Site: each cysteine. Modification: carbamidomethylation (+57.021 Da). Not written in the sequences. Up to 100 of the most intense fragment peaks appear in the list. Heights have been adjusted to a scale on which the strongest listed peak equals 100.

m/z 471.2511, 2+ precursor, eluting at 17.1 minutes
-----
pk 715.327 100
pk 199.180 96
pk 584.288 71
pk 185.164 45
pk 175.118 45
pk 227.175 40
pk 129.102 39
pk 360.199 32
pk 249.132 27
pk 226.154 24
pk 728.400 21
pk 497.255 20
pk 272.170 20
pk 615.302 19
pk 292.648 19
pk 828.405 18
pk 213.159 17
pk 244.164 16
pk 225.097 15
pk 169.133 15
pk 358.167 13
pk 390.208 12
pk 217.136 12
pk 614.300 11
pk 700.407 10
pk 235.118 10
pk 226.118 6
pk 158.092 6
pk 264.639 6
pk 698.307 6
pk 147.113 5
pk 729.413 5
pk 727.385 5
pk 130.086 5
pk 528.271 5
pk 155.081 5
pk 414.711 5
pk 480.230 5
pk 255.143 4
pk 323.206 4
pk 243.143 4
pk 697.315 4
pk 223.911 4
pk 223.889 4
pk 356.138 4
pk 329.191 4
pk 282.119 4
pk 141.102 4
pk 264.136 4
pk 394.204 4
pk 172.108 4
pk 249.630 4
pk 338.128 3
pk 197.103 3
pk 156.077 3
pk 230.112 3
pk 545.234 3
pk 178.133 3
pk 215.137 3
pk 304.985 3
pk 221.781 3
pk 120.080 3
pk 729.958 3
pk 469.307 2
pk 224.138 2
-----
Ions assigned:
mz,ion
175.118,y_1
360.199,y_3
497.255,y_4
249.132,y_4^2
584.288,y_5
292.648,y_5^2
715.327,y_6
358.167,y_6^2
828.405,y_7
414.711,y_7^2
227.175,b_2
158.092,y_1-NH3
480.230,y_4-NH3
697.315,y_6-H2O
698.307,y_6-NH3
199.180,a_2
197.103,internal SH-CO
225.097,internal SH
282.119,internal SHG
338.128,internal MSH-H2O
356.138,internal MSH
Top hit: LLMSHGQR (confident, 99%)
Modified residues: none
Elemental formula: C39H68N14O11S
Precursor error: -3.8 ppm
Bond coverage: 6 of 7
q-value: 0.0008
Organism: Mus musculus
Precursor neutral mass: 940.488 Da

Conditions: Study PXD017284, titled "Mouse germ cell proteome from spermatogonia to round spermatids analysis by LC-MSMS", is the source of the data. Biological source: Mus musculus. Recorded for this sample: material: male germ cells; fraction: fraction 5. The digest was prepared with trypsin. Instrument: Q Exactive HF; fragmentation: HCD.